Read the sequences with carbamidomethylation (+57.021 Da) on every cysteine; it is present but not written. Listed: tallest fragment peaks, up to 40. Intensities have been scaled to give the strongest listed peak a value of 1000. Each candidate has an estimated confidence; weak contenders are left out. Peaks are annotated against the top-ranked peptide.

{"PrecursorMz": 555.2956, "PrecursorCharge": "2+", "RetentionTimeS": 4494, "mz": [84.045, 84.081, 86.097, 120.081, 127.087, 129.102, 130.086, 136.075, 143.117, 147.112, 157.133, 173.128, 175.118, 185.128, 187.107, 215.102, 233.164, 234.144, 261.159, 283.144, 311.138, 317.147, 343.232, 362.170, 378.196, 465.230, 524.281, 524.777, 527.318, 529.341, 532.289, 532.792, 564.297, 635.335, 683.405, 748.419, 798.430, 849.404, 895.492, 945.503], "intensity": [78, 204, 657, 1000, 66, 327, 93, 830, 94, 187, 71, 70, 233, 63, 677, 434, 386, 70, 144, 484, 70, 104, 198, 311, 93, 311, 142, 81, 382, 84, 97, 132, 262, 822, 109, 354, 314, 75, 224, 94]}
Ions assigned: 147.11 y1 | 234.14 y2 | 378.20 y4 | 465.23 y5 | 564.30 y6 | 635.34 y7 | 748.42 y8 | 895.49 y9 | 215.10 b2 | 362.17 b3 | 129.10 y1-H2O | 130.09 y1-NH3 | 187.11 a2 | 157.13 int. IA-CO | 185.13 int. IA | 233.16 int. FI-CO | 261.16 int. FI | 84.08 immonium K-NH3 | 86.10 immonium L/I | 120.08 immonium F
Best match: DVFIAVSGSSK
Confidence in the match: 99%
PTMs: none
Calculated mass: 1108.5764 Da
Precursor error: +0.2 ppm
Bond coverage: 8 of 10
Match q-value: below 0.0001
Source protein: Transcriptional regulator for sigma-G-dependent genes (BATR1942_18890, A0ABM5M3G8)
Protein positions: 80-90
Observed mass: 1108.577 Da

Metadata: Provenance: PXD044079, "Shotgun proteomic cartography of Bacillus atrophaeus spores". Sample source (organism): Bacillus atrophaeus ATCC 9372. The sample: strain: ATCC 9372; material: spores; extract: SDS-PAGE single band, trypsin digest. Cleaved with trypsin. Mass spectrometer: Q Exactive HF.